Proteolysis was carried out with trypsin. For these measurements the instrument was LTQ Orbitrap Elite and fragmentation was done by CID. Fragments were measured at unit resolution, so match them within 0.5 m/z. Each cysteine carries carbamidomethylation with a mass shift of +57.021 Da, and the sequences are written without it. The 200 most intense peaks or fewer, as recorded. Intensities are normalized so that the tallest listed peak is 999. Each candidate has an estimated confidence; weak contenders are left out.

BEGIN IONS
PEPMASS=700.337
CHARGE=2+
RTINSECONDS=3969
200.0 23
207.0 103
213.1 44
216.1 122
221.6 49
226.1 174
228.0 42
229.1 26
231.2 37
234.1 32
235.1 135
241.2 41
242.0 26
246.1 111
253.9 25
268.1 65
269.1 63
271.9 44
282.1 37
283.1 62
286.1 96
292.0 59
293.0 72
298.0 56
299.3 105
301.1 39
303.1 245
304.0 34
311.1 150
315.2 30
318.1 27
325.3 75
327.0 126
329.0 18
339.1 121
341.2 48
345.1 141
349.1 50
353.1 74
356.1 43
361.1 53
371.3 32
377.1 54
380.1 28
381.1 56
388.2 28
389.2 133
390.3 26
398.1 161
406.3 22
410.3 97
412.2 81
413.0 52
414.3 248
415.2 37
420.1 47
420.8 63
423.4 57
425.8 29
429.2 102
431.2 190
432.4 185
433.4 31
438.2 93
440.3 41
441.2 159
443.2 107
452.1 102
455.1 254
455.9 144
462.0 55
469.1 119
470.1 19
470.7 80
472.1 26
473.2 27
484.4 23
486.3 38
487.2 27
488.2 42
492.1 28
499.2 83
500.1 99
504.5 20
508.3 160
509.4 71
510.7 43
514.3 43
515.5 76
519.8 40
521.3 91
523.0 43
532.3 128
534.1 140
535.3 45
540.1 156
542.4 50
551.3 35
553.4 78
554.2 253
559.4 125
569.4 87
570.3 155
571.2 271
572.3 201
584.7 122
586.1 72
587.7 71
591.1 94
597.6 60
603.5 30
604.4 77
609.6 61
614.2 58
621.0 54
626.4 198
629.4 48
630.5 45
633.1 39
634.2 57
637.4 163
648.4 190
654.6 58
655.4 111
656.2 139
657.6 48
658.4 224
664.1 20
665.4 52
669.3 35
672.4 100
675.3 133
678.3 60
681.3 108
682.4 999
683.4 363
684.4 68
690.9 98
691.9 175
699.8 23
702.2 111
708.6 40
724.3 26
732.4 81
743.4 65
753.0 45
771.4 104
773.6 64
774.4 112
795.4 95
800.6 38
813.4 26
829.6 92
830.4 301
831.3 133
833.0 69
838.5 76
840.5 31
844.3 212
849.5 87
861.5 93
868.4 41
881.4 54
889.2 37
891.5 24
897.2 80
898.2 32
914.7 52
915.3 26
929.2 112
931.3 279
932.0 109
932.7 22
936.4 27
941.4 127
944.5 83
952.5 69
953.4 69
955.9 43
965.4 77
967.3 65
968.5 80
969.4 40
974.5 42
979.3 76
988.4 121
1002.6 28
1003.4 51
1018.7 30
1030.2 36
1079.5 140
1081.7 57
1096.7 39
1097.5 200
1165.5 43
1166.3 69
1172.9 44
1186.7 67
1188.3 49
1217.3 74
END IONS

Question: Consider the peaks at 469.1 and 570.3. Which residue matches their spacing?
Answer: Observed 101.2, residue mass 101.0, matched to threonine (T).

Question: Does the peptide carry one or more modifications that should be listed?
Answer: No reportable modification.

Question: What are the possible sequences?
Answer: SFYATGDNLQGAR
Estimated probability: 99%

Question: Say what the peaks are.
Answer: 246.1 -> y(2) +AR; 303.1 -> y(3) +G; 431.2 -> y(4) +Q; 658.4 -> y(6) +NL; 830.4 -> y(8) +GD; 931.3 -> y(9) +T; 1165.5 -> y(11) +YA; 235.1 -> b(2) +SF; 398.1 -> b(3) +Y; 469.1 -> b(4) +A; 570.3 -> b(5) +T; 1097.5 -> b(10); 286.1 -> y(3)-NH3; 813.4 -> y(8)-NH3; 724.3 -> b(7)-H2O; 1079.5 -> b(10)-H2O; 207.0 -> a(2); 441.2 -> a(4); 470.1 -> b(4) isotope; 831.3 -> y(8) isotope

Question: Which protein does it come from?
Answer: Autoinducer 2 import system permease protein LsrC (lsrC, Q8XAY8), residues 185 to 197.

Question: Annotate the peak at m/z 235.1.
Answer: m/z 235.1 is due to b(2), that is, the first 2 residues (SF), charge 1+.